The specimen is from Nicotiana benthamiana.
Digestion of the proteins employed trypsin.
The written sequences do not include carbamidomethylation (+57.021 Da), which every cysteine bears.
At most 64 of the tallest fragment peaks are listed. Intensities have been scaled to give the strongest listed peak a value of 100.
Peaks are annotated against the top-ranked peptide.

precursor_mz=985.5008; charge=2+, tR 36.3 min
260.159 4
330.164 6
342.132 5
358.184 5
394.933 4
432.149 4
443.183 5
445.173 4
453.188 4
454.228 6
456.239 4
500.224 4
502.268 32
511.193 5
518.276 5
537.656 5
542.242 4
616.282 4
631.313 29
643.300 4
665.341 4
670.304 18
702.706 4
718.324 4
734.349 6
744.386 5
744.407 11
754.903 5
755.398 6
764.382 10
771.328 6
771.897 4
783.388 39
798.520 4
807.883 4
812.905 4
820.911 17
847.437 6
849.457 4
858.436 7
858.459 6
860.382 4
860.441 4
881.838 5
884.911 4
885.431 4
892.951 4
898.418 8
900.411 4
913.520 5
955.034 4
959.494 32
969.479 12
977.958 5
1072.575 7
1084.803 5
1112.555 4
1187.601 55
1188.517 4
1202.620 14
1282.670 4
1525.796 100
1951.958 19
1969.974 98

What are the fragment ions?
330.16 = b3 | 342.13 = internal EDP | 454.23 = internal DPQI | 502.27 = y4 | 542.24 = b5 | 631.31 = y5 | 670.30 = b6 | 744.41 = y6 | 754.90 = y13-NH3++ | 755.40 = a7 | 783.39 = b7 | 820.91 = y14++ | 858.44 = y7 | 885.43 = y15++ | 898.42 = b8 | 959.49 = y8 | 1072.58 = y9 | 1112.56 = b10 | 1187.60 = y10 | 1282.67 = y11-H2O | 1525.80 = y13 | 1969.97 = parent

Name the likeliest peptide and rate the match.
1. SLEDPQIDLTNLENNVR (confidence 0.99)